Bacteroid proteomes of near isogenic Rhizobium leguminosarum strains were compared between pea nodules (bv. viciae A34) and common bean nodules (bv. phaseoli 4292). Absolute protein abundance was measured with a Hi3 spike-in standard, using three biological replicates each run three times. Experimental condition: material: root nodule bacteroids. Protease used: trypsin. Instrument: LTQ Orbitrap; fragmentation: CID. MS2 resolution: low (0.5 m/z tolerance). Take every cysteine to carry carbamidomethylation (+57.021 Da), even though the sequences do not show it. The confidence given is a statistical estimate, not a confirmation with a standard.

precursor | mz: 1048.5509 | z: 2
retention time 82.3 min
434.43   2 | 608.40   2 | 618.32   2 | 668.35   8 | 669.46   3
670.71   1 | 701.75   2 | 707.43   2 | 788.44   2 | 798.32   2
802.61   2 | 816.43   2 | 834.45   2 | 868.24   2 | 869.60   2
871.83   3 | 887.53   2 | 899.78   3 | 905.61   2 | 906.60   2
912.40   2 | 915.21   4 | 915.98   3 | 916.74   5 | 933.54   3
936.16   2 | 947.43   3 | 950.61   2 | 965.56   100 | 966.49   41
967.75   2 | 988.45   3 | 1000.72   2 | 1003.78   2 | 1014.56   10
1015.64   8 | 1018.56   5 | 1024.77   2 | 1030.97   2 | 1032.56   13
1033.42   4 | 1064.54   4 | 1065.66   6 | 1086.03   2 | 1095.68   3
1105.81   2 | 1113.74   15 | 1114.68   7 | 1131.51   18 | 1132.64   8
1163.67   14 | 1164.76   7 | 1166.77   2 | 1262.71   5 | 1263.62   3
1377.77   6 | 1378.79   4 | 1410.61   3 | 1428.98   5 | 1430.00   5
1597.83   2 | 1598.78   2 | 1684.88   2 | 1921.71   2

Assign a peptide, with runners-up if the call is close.
LLAGGSGYDVVVPTVSFMQR [0.99]

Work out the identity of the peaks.
668.35 [y5]; 965.56 [y8]; 1064.54 [y9]; 1163.67 [y10]; 1262.71 [y11]; 1377.77 [y12]; 1597.83 [y14]; 1684.88 [y15]; 834.45 [b9]; 933.54 [b10]; 1032.56 [b11]; 1131.51 [b12]; 1428.98 [b15]; 947.43 [y8-18]; 816.43 [b9-18]; 1014.56 [b11-18]; 1113.74 [b12-18]; 669.46 [y5 M+1]; 966.49 [y8 M+1]; 1033.42 [b11 M+1]; 1114.68 [b12-18 M+1]; 1132.64 [b12 M+1]; 1164.76 [y10 M+1]; 1263.62 [y11 M+1]; 1378.79 [y12 M+1]; 1598.78 [y14 M+1]